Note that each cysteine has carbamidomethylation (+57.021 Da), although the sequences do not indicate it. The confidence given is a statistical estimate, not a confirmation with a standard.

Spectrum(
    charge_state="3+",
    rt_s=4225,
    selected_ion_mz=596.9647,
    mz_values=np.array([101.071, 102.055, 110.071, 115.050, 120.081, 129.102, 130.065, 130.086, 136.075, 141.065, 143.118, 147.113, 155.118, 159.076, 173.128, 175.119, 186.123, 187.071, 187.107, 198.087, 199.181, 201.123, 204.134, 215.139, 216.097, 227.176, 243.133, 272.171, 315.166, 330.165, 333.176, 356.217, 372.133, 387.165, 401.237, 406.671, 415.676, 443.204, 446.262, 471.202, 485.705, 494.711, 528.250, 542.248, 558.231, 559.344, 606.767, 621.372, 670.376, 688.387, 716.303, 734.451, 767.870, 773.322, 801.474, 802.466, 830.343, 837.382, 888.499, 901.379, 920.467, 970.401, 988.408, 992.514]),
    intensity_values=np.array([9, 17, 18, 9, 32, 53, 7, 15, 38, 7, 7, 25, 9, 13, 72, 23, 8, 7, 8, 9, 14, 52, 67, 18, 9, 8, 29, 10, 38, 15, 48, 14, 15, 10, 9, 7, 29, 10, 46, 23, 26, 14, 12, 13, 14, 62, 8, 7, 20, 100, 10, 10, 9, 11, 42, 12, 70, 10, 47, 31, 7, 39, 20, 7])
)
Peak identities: {"102.06": "imm E", "110.07": "imm H", "115.05": "GG internal", "129.10": "y(1)-H2O", "130.09": "y(1)-NH3", "141.07": "TG-H2O internal", "147.11": "y(1)", "159.08": "TG internal", "173.13": "SL-CO internal", "186.12": "y(2)-H2O", "187.07": "EG internal", "187.11": "y(2)-NH3", "198.09": "TGG-H2O internal", "199.18": "LL-CO internal", "201.12": "SL internal", "204.13": "y(2)", "215.14": "LE-CO internal", "216.10": "TGG internal", "227.18": "LL internal", "243.13": "LE internal", "315.17": "y(3)-H2O", "330.17": "SLE internal", "333.18": "y(3)", "356.22": "LEL internal", "372.13": "b(3)", "387.17": "b(8)²⁺", "401.24": "y(7)²⁺", "406.67": "b(9)-H2O²⁺", "415.68": "b(9)²⁺", "443.20": "a(4)", "446.26": "y(4)", "471.20": "b(4)", "485.71": "b(11)-H2O²⁺", "494.71": "b(11)²⁺", "542.25": "b(12)-H2O²⁺", "558.23": "b(5)", "559.34": "y(5)", "606.77": "b(13)-H2O²⁺", "670.38": "y(6)-H2O", "688.39": "y(6)", "716.30": "b(7)", "773.32": "b(8)", "801.47": "y(7)", "830.34": "b(9)", "837.38": "b(10)-CH4SO", "888.50": "y(8)", "901.38": "b(10)", "970.40": "b(11)-H2O", "988.41": "b(11)"}
Putative IDs:
* M[Oxidation]SHVSTGGGASLELLEGK [confident]
Mods: oxidation on M1 | Theoretical neutral mass: 1787.8724 Da | Error: -0.1 ppm | Share of listed intensity explained: 86% | Cleavages seen: 14 of 17 | From protein: Phosphoglycerate kinase (AXG93_1543s1030, A0A176VXE6) | Position in protein: 470-487 | Species: Marchantia polymorpha | Observed mass: 1787.872 Da | Order not fixed by the main ion series: M1-H3, T6-G7

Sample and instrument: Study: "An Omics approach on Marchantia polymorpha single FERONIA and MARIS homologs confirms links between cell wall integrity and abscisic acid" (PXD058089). The sample material stems from Marchantia polymorpha. The sample: run type: fraction series; material: thallus with rhizoids; pooled conditions: Tak-1, Tak-2, Mpfer-1, Mpmri-1; extract: strong cation exchange fractionation; fraction: SCX fraction 8. The proteins underwent trypsin digestion. The instrument in this experiment was Q Exactive Plus; ions were fragmented by HCD.